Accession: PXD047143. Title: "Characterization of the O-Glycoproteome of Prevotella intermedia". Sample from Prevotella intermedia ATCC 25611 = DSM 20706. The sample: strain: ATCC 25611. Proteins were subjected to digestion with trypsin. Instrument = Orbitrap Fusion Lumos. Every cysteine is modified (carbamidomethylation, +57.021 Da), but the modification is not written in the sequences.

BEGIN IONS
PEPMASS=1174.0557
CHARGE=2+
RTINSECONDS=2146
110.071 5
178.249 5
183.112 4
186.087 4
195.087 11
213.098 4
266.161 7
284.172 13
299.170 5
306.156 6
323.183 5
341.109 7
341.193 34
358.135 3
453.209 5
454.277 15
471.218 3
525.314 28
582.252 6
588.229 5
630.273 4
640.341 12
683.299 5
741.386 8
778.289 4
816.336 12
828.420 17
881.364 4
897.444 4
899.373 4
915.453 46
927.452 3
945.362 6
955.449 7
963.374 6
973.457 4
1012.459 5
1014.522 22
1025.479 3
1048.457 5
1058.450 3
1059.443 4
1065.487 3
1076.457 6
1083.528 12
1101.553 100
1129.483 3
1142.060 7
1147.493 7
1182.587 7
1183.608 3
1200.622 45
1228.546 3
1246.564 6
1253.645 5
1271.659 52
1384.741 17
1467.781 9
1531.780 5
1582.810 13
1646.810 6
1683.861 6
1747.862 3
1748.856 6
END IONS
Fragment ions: y2 = 284.172; y3 = 341.193; y4 = 454.277; y5 = 525.314; y6 = 640.341; y7 = 741.386; y8 = 828.420; y9 = 915.453; y10 = 1014.522; y11 = 1101.553; y12 = 1200.622; y13 = 1271.659; y14 = 1384.741; y15 = 1531.780; y16 = 1646.810; y17 = 1747.862; b3 = 299.170; b5 = 471.218; b8 = 816.336; b9 = 963.374; b10 = 1076.457; b11 = 1147.493; b12 = 1246.564; y2-H2O = 266.161; y3-H2O = 323.183; y9-H2O = 897.444; y13-H2O = 1253.645; y15-CH4SO = 1467.781; y16-CH4SO = 1582.810; y17-CH4SO = 1683.861; b5-H2O = 453.209; b6-H2O = 582.252; b7-H2O = 683.299; b9-CH4SO = 899.373; b9-H2O = 945.362; b10-CH4SO = 1012.459; b10-H2O = 1058.450; b11-H2O = 1129.483; b12-H2O = 1228.546; a10 = 1048.457; precursor-CH4SO²⁺ = 1142.060; int. GQ = 186.087; int. GH = 195.087; int. GQGD = 358.135; Imm-H = 110.071; y17 iso1 = 1748.856
Peptide: LGQGDETDM(+15.99)LAVSVSSTDAIGHK
Match probability: 99%
Mods: oxidation on M9
Calculated mass: 2346.1009 Da
Bond coverage: 18 of 22
Precursor neutral mass: 2346.097 Da
Residues whose order the peaks leave open: L1-Q3, G4-D5, H22-K23